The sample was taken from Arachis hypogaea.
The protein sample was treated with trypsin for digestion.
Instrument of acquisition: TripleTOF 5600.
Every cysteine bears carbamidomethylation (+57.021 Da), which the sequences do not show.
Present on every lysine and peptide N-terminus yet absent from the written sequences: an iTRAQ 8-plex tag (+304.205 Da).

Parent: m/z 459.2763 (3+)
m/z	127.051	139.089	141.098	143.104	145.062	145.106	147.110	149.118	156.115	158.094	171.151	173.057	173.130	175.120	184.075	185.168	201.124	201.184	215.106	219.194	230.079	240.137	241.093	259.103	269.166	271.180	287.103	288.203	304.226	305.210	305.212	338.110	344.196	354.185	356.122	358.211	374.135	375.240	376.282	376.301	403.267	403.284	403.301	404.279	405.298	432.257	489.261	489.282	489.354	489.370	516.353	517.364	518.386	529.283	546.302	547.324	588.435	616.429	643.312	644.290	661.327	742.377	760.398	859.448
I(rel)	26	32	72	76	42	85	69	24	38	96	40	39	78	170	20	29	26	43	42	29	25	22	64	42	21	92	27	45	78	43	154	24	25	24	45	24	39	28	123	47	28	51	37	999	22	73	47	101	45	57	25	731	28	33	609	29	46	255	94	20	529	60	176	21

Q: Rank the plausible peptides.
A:
* VLVVDGGGSLR 0.99

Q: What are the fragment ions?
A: 175.12 = y1 | 288.20 = y2 | 375.24 = y3 | 432.26 = y4 | 489.28 = y5 | 546.30 = y6 | 661.33 = y7 | 760.40 = y8 | 859.45 = y9 | 404.28 = b1 | 517.36 = b2 | 616.43 = b3 | 158.09 = y1-17 | 271.18 = y2-17 | 358.21 = y3-17 | 529.28 = y6-17 | 643.31 = y7-18 | 644.29 = y7-17 | 742.38 = y8-18 | 376.28 = a1 | 489.37 = a2 | 588.44 = a3 | 127.05 = int. GS-18 | 145.06 = int. GS | 173.06 = int. DG | 173.13 = int. SL-28 | 201.12 = int. SL | 230.08 = int. DGG | 259.10 = int. GGGS | 305.21 = intact tag

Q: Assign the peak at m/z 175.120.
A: The peak at m/z 175.120 comes from y1, that is, the last residue (R), charge 1+.

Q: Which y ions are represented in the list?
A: y1, y2, y3, y4, y5, y6, y7, y8 and y9.

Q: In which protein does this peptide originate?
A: 4-hydroxy-4-methyl-2-oxoglutarate aldolase (Ahy_B04g073672, A0A444ZR08), residues 66 to 76.

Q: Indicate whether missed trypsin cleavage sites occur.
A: None were missed.